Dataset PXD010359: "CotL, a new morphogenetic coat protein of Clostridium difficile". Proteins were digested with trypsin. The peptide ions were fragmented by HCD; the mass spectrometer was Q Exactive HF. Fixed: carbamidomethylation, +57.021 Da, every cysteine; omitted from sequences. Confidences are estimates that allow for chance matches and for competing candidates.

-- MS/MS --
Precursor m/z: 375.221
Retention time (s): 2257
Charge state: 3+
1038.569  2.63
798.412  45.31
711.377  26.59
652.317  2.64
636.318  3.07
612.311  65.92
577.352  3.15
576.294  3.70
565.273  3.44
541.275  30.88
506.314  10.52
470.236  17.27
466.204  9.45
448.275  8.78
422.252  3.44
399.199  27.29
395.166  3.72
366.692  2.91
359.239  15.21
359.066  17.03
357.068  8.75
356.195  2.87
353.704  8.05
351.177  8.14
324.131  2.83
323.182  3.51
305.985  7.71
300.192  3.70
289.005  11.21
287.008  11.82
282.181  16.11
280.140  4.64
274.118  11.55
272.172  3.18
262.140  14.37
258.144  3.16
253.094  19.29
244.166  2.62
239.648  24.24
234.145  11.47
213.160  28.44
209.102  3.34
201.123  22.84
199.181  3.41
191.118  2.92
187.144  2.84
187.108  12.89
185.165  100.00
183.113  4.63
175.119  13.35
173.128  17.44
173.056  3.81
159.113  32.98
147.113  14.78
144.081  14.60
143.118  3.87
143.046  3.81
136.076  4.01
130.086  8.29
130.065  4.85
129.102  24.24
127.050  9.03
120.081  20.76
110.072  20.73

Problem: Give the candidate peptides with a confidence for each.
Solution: IVLSVAAAHDK
Probability: 0.99

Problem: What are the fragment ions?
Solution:
- a2, 185.17
- y6, 612.31
- y8, 798.41
- int SV-CO, 159.11
- y5, 541.28
- b2, 213.16
- y3, 399.20
- y7, 711.38
- y1-H2O, 129.10
- int LS, 201.12
- imm H, 110.07
- int HD, 253.09
- int LS-CO, 173.13
- y4, 470.24
- int VLS-H2O, 282.18
- y1, 147.11
- y2, 262.14
- int SV, 187.11
- y1-NH3, 130.09
- int AAAH, 351.18
- int AAH, 280.14
- int LS-H2O, 183.11
- int AAHD, 395.17
- int VLS, 300.19
- int AH, 209.10
- int SVA, 258.14
- y7++, 356.20
- int AHD, 324.13